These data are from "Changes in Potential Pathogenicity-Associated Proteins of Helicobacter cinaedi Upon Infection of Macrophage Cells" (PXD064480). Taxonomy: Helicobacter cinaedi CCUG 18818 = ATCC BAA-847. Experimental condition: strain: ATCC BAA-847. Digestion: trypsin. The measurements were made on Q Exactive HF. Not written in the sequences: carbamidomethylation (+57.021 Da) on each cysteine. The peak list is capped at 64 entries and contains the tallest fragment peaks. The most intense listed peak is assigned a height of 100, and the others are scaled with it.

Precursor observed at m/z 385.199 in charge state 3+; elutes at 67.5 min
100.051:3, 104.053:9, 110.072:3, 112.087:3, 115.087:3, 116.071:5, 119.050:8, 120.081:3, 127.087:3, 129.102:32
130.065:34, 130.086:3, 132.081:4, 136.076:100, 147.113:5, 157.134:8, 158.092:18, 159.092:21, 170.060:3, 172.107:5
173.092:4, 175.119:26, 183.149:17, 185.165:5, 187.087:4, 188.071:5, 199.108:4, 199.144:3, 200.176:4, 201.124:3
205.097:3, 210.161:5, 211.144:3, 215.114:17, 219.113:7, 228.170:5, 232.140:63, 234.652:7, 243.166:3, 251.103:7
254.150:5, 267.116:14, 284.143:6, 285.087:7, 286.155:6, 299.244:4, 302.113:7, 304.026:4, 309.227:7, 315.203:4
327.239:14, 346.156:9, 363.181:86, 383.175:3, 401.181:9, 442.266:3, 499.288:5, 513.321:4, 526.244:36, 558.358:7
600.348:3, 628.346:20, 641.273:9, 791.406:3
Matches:
- KVVWDYMGR: 99%
PTMs: none
Intensity explained: 66%
Backbone bonds with an ion: 7 of 8
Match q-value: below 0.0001
Source protein: Aspartate--tRNA(Asp/Asn) ligase (aspS, A0AAI8MMG7)
Location: 398-406
Ions assigned:
136.08,immonium Y
363.18,y3
232.14,y2
526.24,y4
175.12,y1
159.09,immonium W
628.35,b5
158.09,y1-NH3
215.11,y2-NH3
327.24,b3
104.05,immonium M
641.27,y5
401.18,int VWD
346.16,y3-NH3
302.11,int WD
309.23,b3-H2O
286.16,int VW
228.17,b2
210.16,b2-H2O
299.24,a3
200.18,a2
513.32,b4
600.35,a5
112.09,immonium R-NH3
199.14,int VV
211.14,b2-NH3
791.41,b6